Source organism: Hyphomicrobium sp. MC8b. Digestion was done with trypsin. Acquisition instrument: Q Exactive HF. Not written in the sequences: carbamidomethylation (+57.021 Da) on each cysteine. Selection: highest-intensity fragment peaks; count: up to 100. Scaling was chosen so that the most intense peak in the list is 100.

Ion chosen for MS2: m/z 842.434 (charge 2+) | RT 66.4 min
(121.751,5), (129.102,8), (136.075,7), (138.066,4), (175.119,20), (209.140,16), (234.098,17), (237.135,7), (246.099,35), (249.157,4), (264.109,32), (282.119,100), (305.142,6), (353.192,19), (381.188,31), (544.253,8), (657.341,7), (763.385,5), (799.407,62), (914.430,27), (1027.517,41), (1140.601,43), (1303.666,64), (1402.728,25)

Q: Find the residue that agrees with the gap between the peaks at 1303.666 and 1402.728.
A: The gap comes to 99.062. The residue that fits is valine (V), residue mass 99.068.

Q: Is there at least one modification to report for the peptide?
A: Nope.

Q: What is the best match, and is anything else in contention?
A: GSHVYLIDGSGYIFR
P(correct): 90%
Also possible: -

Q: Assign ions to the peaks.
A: [(175.119, "y_1+"), (799.407, "y_7+"), (914.430, "y_8+"), (1027.517, "y_9+"), (1140.601, "y_10+"), (1303.666, "y_11+"), (1402.728, "y_12+"), (282.119, "b_3+"), (381.188, "b_4+"), (544.253, "b_5+"), (657.341, "b_6+"), (264.109, "b_3-H2O+"), (353.192, "a_4+"), (209.140, "int(HV-CO)"), (237.135, "int(HV)"), (136.075, "Y immonium")]

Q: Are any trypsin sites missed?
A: None present.

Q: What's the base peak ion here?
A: Identity of m/z 282.119: b_3+ - the first 3 residues (GSH), charge 1+.

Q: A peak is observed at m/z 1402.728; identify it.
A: What appears at m/z 1402.728 is y_12+, namely the last 12 residues (VYLIDGSGYIFR), charge 1+.

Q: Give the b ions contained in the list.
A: b3, b4, b5 and b6.